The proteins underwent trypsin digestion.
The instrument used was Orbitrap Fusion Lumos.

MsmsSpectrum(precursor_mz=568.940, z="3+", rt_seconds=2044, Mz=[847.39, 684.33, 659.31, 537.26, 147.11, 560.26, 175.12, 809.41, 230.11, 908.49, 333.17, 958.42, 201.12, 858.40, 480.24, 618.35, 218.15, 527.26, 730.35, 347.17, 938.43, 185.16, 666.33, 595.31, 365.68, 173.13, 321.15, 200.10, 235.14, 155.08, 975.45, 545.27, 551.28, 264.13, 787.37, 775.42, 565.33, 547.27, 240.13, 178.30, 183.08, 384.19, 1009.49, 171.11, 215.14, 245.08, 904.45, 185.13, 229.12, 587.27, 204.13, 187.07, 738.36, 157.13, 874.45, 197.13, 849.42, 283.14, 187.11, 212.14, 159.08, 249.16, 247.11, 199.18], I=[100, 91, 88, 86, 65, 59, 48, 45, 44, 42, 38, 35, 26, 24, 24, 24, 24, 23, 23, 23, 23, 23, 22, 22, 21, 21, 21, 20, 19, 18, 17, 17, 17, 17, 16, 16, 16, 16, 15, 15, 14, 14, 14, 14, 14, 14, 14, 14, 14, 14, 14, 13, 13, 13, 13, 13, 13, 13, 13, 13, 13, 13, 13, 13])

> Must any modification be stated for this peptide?
Yes, the peptide has oxidation on M2.

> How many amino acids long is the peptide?
Peptide length = 15 residues.

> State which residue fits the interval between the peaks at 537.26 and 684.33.
The gap amounts to 147.07; the matching residue is phenylalanine (F) at residue mass 147.07.

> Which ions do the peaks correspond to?
147.11: y1, 159.08: int(GE-CO), 187.07: int(GE), 200.10: int(AQ), 212.14: b2-CH4SO, 264.13: b5-H2O++, 321.15: b6-H2O++, 333.17: y3, 347.17: b3, 365.68: b7++, 384.19: int(APTN), 480.24: y4, 527.26: b5-H2O, 537.26: y5, 545.27: b5, 659.31: b6, 684.33: y6, 730.35: b7, 847.39: y7, 858.40: b8, 958.42: y8-NH3, 975.45: y8

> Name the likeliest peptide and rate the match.
KM(ox)APTNAQYFGFGEK
Chance of being right: 99%
Lower-ranked matches: none found